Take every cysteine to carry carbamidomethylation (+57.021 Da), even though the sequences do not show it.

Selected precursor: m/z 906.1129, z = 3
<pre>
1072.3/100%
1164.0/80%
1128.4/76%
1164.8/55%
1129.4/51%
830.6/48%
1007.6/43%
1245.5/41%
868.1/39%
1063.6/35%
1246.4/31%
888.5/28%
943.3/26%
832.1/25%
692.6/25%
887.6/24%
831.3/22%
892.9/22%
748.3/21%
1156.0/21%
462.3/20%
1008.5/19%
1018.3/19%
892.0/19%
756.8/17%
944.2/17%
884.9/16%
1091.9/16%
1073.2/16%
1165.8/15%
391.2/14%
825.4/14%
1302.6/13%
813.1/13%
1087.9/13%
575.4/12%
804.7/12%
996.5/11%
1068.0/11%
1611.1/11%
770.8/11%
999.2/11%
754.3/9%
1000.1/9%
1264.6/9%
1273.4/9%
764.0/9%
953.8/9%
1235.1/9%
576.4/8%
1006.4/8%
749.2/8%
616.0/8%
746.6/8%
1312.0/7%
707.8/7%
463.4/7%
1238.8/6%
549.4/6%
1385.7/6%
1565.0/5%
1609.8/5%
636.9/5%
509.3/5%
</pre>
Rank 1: (+43.01)-ALYALQEEMLQLSQQLDASEQHK, very weak
Peak annotations: 391.2 b3; 462.3 b4; 463.4 b4 M+1; 575.4 b5; 692.6 y12^2+; 746.6 y19-H2O^3+; 756.8 y13^2+; 813.1 y14^2+; 830.6 y21^3+; 831.3 b14^2+; 868.1 y22^3+; 1007.6 y17^2+; 1128.4 y19^2+; 1164.0 y20^2+; 1245.5 y21^2+

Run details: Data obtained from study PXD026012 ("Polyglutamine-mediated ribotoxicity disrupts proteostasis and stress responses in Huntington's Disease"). Species in the dataset: Homo sapiens and Mus musculus. Polysome or detergent-resistant aggregate proteins precipitated with methanol-chloroform, reduced, alkylated and trypsin digested in urea. Peptides were separated by nanoLC on a C18 EASY-Spray column and analysed by data-dependent MS/MS on a Q Exactive Plus or Orbitrap Elite. Protease used: trypsin. Expect fragment mass errors of up to 0.5 m/z.